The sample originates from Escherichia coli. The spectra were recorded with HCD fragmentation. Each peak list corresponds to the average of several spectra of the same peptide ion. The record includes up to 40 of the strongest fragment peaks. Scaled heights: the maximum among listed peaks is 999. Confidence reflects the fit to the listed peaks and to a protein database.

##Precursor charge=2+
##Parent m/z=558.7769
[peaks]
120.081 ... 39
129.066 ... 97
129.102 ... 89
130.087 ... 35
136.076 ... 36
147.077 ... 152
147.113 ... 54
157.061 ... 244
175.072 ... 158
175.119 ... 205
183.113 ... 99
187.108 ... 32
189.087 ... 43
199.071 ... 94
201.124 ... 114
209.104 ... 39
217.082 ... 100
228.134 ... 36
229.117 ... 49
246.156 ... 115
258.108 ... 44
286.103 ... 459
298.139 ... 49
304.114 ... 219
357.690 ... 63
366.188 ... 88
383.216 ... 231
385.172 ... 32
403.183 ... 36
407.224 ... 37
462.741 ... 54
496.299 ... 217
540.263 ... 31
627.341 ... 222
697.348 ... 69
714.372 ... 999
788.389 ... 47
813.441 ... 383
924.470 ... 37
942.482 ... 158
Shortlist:
1) SSEVSMIHAR, 99%
Elemental formula: C45H77N15O16S
Taxon: Escherichia coli
Stretches of unproven order: none
Assigned peaks: a2 (147.077), b2-H2O (157.061), b2 (175.072), y1 (175.119), internal-VS (187.108), internal-SE-CO (189.087), internal-SE-H2O (199.071), internal-EV-CO (201.124), internal-HA (209.104), internal-SE (217.082), internal-EV (229.117), y2 (246.156), b3-H2O (286.103), b3 (304.114), y6²⁺ (357.690), y3-NH3 (366.188), y3 (383.216), b4-H2O (385.172), b4 (403.183), y7²⁺ (407.224), y8-H2O²⁺ (462.741), y4 (496.299), y5 (627.341), y6-NH3 (697.348), y6 (714.372), y7 (813.441), y8-H2O (924.470), y8 (942.482)